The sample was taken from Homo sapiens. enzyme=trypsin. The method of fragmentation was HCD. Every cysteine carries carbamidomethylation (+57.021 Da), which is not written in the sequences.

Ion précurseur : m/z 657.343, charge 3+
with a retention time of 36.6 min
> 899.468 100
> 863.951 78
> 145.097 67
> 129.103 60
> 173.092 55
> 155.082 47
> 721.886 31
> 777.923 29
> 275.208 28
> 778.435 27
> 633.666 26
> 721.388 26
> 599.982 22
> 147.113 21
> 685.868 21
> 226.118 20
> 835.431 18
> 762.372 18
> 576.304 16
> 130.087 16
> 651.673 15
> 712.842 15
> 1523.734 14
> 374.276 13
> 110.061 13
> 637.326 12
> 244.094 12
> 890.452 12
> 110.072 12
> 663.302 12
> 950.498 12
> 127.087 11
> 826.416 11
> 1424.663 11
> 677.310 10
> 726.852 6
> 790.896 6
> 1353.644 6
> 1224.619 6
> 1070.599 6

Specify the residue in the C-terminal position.
K, that is, lysine.

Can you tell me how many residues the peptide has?
Number of residues: 17.

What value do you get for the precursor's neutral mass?
The m/z less the proton mass (1.00728), all multiplied by 3, is 1969.007 Da.

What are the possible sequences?
ATAGDIAHYYRDYVVKK
ID confidence: 99%

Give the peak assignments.
- imm H, 110.072
- y1-H2O, 129.103
- y1-NH3, 130.087
- a2, 145.097
- y1, 147.113
- b2-H2O, 155.082
- b2, 173.092
- b3-H2O, 226.118
- int. AGD, 244.094
- y2, 275.208
- y3, 374.276
- y14³⁺, 576.304
- y15³⁺, 599.982
- y16³⁺, 633.666
- p-NH3³⁺, 651.673
- y10²⁺, 685.868
- y11²⁺, 721.388
- y11²⁺ 13C, 721.886
- y12²⁺, 777.923
- y13²⁺, 835.431
- y14²⁺, 863.951
- y15²⁺, 899.468
- y8, 1070.599